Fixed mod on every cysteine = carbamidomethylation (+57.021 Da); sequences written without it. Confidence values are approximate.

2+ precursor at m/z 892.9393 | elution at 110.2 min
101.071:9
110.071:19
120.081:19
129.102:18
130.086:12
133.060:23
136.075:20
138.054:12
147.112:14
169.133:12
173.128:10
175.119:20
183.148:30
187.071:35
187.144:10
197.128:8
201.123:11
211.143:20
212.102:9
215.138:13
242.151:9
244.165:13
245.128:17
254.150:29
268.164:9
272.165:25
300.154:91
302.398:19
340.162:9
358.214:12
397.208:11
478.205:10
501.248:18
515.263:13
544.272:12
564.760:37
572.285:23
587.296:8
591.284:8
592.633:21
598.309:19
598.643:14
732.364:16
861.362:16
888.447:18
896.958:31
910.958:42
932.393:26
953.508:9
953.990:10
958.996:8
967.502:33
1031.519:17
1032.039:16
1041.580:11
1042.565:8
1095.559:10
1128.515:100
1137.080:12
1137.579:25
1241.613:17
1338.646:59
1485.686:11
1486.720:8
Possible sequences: no reliable match
Neutral mass: 1783.864 Da

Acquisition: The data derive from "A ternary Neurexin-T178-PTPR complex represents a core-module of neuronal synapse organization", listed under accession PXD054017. Species listed for the study: Mus musculus and Rattus norvegicus. The sample: material: brain membrane fraction; treatment: none (input membranes); method: Q Exactive HF-X, HCD top25. Proteolysis: trypsin. The data were collected using HCD fragmentation.